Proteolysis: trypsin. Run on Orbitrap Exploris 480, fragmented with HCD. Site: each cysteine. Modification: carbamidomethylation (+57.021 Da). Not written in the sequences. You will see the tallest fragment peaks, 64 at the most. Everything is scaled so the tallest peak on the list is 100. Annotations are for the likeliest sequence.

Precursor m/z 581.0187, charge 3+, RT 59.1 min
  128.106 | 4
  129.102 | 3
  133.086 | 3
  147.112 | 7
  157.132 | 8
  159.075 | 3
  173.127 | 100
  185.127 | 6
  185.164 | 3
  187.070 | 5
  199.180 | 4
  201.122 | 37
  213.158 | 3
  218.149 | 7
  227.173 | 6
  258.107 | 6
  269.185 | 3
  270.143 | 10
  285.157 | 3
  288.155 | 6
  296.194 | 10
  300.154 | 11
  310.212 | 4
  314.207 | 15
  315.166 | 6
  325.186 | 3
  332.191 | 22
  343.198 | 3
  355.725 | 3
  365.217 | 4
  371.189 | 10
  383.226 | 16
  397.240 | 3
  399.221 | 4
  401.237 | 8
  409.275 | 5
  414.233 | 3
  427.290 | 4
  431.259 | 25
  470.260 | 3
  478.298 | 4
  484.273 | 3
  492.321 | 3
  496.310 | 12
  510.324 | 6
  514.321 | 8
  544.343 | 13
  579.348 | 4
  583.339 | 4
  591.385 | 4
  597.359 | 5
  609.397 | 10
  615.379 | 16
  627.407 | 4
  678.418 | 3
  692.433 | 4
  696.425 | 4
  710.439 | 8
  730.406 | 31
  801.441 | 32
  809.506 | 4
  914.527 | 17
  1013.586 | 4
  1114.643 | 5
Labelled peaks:
129.102	y1-H2O
147.112	y1
157.132	internal LA-CO
159.075	internal AD-CO
173.127	a2
185.127	internal LA
185.164	internal VL-CO
187.070	internal AD
199.180	internal LI-CO
201.122	b2
213.158	internal VL
218.149	y2
227.173	internal LI
258.107	internal ADA
270.143	b3-H2O
285.157	internal VNA
288.155	b3
296.194	internal ISL-H2O
300.154	internal LAD
314.207	internal ISL
315.166	y3-NH3
332.191	y3
371.189	internal LADA
383.226	b4-H2O
399.221	internal VLAD
401.237	b4
414.233	y4-NH3
427.290	internal ISLI
431.259	y4
496.310	b5-H2O
514.321	b5
544.343	y5
609.397	b6-H2O
615.379	y6
627.407	b6
710.439	b7-H2O
730.406	y7
801.441	y8
809.506	b8-H2O
914.527	y9
1013.586	y10
1114.643	y11
Best hit: SISLILTVLADAIVNAK (99%)
Molecular formula: C79H141N19O24; Share of listed intensity explained: 86%; Bond coverage: 15 of 16; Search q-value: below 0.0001; Observed mass: 1740.034 Da